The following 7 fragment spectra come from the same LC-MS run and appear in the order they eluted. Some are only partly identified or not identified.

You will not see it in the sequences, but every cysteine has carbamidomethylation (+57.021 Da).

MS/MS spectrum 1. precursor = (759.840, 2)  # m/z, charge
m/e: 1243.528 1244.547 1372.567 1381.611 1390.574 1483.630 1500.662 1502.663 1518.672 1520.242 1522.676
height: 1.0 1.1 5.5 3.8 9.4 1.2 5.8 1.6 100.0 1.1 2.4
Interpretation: HHAAYVAGANAAAEK with a calcium ion in place of two protons (+37.947 Da); the site is not settled
Match probability: 0.40
What each peak is: y13 1244.547, b14 1372.567, y14 1381.611, p 1518.672

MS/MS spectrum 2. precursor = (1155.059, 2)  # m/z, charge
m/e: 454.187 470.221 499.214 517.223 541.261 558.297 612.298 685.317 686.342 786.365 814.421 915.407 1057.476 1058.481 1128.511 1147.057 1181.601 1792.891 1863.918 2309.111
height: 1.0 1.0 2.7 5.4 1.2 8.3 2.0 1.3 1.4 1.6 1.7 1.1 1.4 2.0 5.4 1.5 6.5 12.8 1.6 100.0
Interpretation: TENTAPATEAAAPAQAQQPATGGR
Match probability: 0.90
Molecular formula: C94H153N31O37
Cleavage: one end was not made by the enzyme
What each peak is: internal PATEA 470.221, b5-18 499.214, b5 517.223, internal PATEAA 541.261, y6 558.297, b7 685.317, b8 786.365, y8 814.421, b9 915.407, b11 1057.476, b12 1128.511, y12 1181.601, y19 1792.891, y20 1863.918, p 2309.111

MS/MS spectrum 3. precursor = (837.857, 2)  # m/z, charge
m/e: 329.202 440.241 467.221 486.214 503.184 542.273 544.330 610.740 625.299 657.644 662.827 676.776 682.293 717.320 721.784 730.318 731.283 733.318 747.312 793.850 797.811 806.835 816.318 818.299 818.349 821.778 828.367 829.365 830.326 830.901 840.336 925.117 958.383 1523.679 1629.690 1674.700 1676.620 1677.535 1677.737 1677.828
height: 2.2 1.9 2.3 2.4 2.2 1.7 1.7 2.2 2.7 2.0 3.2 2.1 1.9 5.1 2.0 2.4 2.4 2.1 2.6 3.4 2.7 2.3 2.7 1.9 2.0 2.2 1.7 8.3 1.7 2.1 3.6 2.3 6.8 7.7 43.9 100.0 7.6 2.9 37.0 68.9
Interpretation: no reliable match

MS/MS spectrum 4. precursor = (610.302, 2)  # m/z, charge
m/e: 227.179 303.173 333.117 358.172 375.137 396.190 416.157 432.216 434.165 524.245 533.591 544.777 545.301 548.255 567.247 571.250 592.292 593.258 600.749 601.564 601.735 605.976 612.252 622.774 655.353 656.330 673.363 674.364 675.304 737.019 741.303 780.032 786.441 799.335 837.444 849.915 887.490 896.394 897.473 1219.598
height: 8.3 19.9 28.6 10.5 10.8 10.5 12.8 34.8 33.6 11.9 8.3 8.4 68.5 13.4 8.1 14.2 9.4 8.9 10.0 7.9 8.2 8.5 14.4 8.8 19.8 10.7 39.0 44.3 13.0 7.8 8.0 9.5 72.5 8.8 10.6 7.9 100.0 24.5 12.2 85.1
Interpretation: NW(diox)TLQLEGAR
Match probability: 0.90
Molecular formula: C52H82N16O18
What each peak is: y3 303.173, b2 333.117, b3-18 416.157, y4 432.216, b3 434.165, y5 545.301, y6-18 655.353, y6-17 656.330, y6 673.363, b5 675.304, y7 786.441, y8 887.490, p 1219.598

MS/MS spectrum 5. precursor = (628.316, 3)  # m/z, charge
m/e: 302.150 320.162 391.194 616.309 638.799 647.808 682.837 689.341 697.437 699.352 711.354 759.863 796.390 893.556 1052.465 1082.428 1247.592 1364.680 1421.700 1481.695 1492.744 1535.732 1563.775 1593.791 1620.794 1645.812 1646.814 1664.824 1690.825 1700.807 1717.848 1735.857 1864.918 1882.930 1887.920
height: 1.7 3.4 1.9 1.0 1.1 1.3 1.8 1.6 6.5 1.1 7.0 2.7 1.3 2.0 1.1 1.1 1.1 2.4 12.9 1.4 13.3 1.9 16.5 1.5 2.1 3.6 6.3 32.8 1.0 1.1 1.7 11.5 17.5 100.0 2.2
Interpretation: FATAAGGAILGGIAGNQIDK with a calcium ion in place of two protons (+37.947 Da); the site is not settled
Match probability: 0.40
What each peak is: b3-18 302.150, b3 320.162, b4 391.194, y15^2 711.354, y14 1364.680, y15 1421.700, y16 1492.744, y17 1563.775, y18-18 1646.814, y18 1664.824, y19-18 1717.848, y19 1735.857, p 1882.930

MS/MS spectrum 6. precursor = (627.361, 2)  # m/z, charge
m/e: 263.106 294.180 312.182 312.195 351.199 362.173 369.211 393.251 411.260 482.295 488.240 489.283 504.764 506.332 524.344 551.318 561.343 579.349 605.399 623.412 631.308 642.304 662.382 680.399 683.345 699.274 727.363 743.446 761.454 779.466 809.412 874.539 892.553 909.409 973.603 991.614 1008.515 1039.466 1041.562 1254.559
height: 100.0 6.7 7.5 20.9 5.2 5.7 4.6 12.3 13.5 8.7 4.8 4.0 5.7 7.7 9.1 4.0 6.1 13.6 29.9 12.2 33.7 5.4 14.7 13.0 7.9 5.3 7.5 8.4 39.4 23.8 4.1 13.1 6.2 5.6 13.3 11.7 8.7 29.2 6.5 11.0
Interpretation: IVPLTVPATVPM(ox)
Match probability: 0.85
Molecular formula: C58H100N12O16S
Cleavage: one end was not made by the enzyme
What each peak is: y2 263.106, y3 362.173, internal TVPA 369.211, internal VPLT 411.260, b5-18 506.332, b5 524.344, internal PLTVPA 579.349, b6-18 605.399, b6 623.412, y6 631.308, b9-18 874.539, b9 892.553, b10-18 973.603, b10 991.614, y10 1041.562

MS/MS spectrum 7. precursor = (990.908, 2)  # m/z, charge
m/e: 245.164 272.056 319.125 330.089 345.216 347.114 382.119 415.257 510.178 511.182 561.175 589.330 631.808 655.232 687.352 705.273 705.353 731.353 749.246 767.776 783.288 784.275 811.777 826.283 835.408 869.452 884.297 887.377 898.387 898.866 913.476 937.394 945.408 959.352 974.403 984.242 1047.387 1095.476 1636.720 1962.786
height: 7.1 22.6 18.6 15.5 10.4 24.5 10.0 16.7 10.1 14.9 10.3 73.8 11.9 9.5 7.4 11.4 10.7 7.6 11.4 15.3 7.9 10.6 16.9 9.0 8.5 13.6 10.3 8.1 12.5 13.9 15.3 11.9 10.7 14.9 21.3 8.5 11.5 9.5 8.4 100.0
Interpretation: WCYGSETFDMDPFTPK
Match probability: 0.85
Molecular formula: C90H121N19O28S2
Cleavage: one end was not made by the enzyme
What each peak is: a2 319.125, y3 345.216, b2 347.114, b3 510.178, y5 589.330, b6 783.288, y7 835.408

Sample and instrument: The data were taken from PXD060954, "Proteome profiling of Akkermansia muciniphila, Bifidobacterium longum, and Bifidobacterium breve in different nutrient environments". The biological source of the sample is Akkermansia muciniphila ATCC BAA-835. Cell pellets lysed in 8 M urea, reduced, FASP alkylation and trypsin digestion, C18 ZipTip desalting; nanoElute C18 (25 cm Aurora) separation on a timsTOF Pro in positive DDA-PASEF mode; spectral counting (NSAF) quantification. Experimental condition: strain: ATCC BAA-835; treatment: monoculture; medium: BHI base medium; material: cell pellet; time: 24 h. For digestion, trypsin was used. Data were collected on timsTOF Pro.